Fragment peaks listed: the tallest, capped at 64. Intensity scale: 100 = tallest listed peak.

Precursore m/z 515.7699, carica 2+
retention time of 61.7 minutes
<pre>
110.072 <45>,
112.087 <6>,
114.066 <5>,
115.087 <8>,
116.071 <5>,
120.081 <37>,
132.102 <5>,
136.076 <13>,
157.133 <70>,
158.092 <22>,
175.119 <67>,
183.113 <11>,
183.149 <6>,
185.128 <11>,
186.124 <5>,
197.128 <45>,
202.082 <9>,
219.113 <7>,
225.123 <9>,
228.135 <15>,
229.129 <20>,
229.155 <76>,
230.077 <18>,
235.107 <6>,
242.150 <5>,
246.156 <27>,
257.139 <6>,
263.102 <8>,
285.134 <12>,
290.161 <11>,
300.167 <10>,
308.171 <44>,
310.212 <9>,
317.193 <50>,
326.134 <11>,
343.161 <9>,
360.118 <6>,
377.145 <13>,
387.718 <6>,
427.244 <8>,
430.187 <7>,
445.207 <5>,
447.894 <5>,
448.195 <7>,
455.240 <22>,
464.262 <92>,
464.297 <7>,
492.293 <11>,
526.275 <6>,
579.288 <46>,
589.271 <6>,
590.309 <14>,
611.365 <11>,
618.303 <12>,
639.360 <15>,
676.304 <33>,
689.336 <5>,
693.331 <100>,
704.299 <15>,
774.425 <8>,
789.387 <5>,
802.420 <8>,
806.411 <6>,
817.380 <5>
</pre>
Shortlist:
1) [-17.0265]-QLINDFAAR (0.99)
Modifications: cyclisation to pyroglutamate on the N-terminus
Precursor mass error: +0.9 ppm
Share of listed intensity explained: 55%
Precursor neutral mass: 1029.525 Da
What each peak is:
mz,ion
175.119,y1
246.156,y2
317.193,y3
464.262,y4
579.288,y5
693.331,y6
806.411,y7
225.123,b2
158.092,y1-17
229.129,y2-17
300.167,y3-17
676.304,y6-17
789.387,y7-17
197.128,a2
310.212,a3
202.082,ND-28 internal
219.113,FA internal
228.135,IN internal
230.077,ND internal
235.107,DF-28 internal
263.102,DF internal
343.161,IND internal
377.145,NDF internal
112.087,imm(R-17)
120.081,imm(F)

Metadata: The sample was sourced from Synechococcus elongatus PCC 7942 = FACHB-805. Sample conditions: strain: PCC 7942; material: isolated thylakoid membranes; genotype: wild type; medium: BG11; treatment: growth light (40 µmol photons m-2 s-1); time: 14 days. Cleaved with trypsin. Instrument for these spectra: Q Exactive.